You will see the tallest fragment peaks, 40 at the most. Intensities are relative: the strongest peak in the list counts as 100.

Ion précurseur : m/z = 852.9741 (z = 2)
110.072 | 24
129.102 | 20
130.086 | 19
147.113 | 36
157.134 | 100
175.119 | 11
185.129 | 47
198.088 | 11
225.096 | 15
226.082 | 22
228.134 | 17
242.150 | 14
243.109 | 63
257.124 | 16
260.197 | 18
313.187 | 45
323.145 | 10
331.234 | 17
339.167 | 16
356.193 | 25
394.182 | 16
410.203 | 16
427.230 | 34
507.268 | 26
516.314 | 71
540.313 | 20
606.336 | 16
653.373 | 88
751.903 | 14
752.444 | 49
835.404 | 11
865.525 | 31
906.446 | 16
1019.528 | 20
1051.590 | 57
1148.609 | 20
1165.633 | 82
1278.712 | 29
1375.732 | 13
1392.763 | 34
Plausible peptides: {"AIQNLNGEIVHGQAIK": "99%"}
Monoisotopic mass: 1703.9319 Da | Mass error: +1.0 ppm | Share of listed intensity explained: 86% | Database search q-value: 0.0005 | Protein match: RNA-binding protein lark isoform X1 (LOC118271581, A0A2H1VW38) | Organism: Spodoptera frugiperda | Precursor neutral mass: 1703.934 Da
Peak identities: 147.113 y1 | 260.197 y2 | 331.234 y3 | 516.314 y5 | 653.373 y6 | 752.444 y7 | 865.525 y8 | 1051.590 y10 | 1165.633 y11 | 1278.712 y12 | 1392.763 y13 | 185.129 b2 | 313.187 b3 | 427.230 b4 | 540.313 b5 | 129.102 y1-H2O | 130.086 y1-NH3 | 1148.609 y11-NH3 | 1375.732 y13-NH3 | 751.903 y14-H2O(2+) | 410.203 b4-NH3 | 157.134 a2 | 228.134 internal NL | 242.150 internal IQ | 243.109 internal QN | 257.124 internal GQA | 323.145 internal HGQ | 356.193 internal IQN | 394.182 internal HGQA | 110.072 Imm-H

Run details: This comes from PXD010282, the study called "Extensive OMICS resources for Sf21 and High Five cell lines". The study's record names Spodoptera frugiperda and Trichoplusia ni. Sample details: strain: Sf21; material: cells; extract: tryptic peptides, high pH reversed-phase prefractionated; method: MaxQuant Andromeda peak list, HCD FTMS. The peptides result from digestion with trypsin. Charge deconvolution was applied to those fragments whose charge was readable.